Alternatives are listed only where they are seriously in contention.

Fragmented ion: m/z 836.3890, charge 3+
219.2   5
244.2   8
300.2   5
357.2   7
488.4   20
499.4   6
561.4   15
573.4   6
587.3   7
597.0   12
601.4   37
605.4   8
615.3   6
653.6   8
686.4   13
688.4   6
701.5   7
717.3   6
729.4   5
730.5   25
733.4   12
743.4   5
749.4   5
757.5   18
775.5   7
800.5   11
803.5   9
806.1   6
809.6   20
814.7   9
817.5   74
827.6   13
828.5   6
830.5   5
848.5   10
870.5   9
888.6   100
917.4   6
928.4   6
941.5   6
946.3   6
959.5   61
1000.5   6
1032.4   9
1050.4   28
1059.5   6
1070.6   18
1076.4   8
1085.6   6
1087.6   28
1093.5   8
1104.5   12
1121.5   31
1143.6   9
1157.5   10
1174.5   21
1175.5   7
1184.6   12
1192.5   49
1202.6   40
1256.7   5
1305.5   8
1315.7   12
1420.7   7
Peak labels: {"219.2": "a2", "488.4": "y4", "561.4": "b10^2+", "587.3": "b5-H2O", "597.0": "b11^2+", "601.4": "y5", "605.4": "b5", "653.6": "b12^2+", "729.4": "y14^2+", "730.5": "y6", "733.4": "b6", "800.5": "y7-NH3", "817.5": "y7", "848.5": "b7", "870.5": "y8-H2O", "888.6": "y8", "917.4": "b8-H2O", "941.5": "y9-H2O", "959.5": "y9", "1032.4": "b9-H2O", "1050.4": "b9", "1070.6": "y10-NH3", "1087.6": "y10", "1093.5": "a10", "1104.5": "b10-NH3", "1121.5": "b10", "1174.5": "b11-H2O", "1175.5": "b11-H2O 13C", "1184.6": "y11-H2O", "1192.5": "b11", "1202.6": "y11", "1305.5": "b12", "1315.7": "y12", "1420.7": "b13"}
Proposed peptide: VFNDEQDSDAALDQAASEIREAL
ID confidence: 0.99
Mods: none | Theoretical neutral mass: 2506.1460 Da | Matched intensity: 75% | Cleavages seen: 14 of 22 | Order not fixed by the main ion series: V1-E5, S8-D9, R20-L23

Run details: Recorded for this sample: run type: fraction series; organism: Candidatus Nanohaloarchaeum antarcticus with Halorubrum lacusprofundi (enrichment co-culture); material: cells (whole cell protein extract); extract: SDS-PAGE gel slice, in-gel trypsin digest; fraction: gel slice 52-95 kDa. Proteins were cut into peptides with trypsin. The mass spectrometer used for acquisition was Orbitrap Fusion Lumos. Fragment m/z values are accurate only to about 0.5.